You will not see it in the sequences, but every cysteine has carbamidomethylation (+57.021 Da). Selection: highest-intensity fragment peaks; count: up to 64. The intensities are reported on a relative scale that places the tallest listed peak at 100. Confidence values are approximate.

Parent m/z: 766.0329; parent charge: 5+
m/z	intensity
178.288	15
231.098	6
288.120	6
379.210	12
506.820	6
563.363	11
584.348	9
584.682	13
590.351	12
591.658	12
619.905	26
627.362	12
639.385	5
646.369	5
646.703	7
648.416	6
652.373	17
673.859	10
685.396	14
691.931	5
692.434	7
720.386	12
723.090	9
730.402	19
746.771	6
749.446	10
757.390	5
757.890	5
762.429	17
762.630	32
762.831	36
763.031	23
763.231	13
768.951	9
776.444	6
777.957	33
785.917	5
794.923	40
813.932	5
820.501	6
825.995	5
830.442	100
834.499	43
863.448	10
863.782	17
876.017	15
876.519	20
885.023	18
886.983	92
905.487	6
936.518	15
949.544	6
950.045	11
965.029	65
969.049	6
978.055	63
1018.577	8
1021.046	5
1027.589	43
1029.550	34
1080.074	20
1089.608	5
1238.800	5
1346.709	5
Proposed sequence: GLAHPLKPVVLLGSN[+0.9840]GLTEGVLAEIEQALEHHELIK
Estimated confidence: 98%
Formula: C173H285N45O52
Calculated monoisotopic mass: 3825.1040 Da
Precursor mass error: +6.3 ppm
Share of listed intensity explained: 92%
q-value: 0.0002
From protein: RNA-binding protein YhbY (yhbY, P0AGK6)
Residues: 13-48
Organism: Escherichia coli
Neutral mass: 3825.128 Da
Residues the ladder does not order: G1-H4, P5-V10, E26-Q27, H32-K36
Annotation:
- 231.10: internal-TE
- 288.12: internal-TEG
- 379.21: b4+
- 506.82: b10++
- 563.36: b11++
- 590.35: b18+++
- 591.66: y15+++
- 619.91: b12++
- 639.39: y5+
- 648.42: b13++
- 652.37: b20+++
- 673.86: y11++
- 685.40: b21+++
- 691.93: b14++
- 692.43: b14++ M+1
- 720.39: y19+++
- 723.09: b22+++
- 730.40: y12++
- 746.77: b23+++
- 749.45: b15++
- 762.43: parent-H2O^5
- 762.63: parent-NH3^5
- 762.83: parent-NH3^5 M+1
- 763.03: parent-NH3^5 M+2
- 763.23: parent-NH3^5 M+3
- 768.95: b16-H2O++
- 776.44: y6+
- 777.96: b16++
- 785.92: y13-H2O++
- 794.92: y13++
- 830.44: y14++
- 834.50: b17++
- 863.45: y24+++
- 863.78: y24+++ M+1
- 876.02: b18-H2O++
- 876.52: b18-H2O++ M+1
- 885.02: b18++
- 886.98: y15++
- 905.49: y7+
- 936.52: y16++
- 949.54: b19++
- 950.05: b19++ M+1
- 965.03: y17++
- 969.05: b20-H2O++
- 978.06: b20++
- 1018.58: y8+
- 1021.05: y18-NH3++
- 1027.59: b21++
- 1029.55: y18++
- 1080.07: y19++
- 1089.61: y9+
- 1238.80: b12+
- 1346.71: y11+

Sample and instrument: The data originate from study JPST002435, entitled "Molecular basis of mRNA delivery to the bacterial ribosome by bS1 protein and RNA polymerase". Origin (species): Escherichia coli. Recorded for this sample: fraction: peptide SEC fraction 5. Proteins were cut into peptides with trypsin. The measurements used Orbitrap Fusion Lumos as the mass spectrometer and HCD for fragmentation.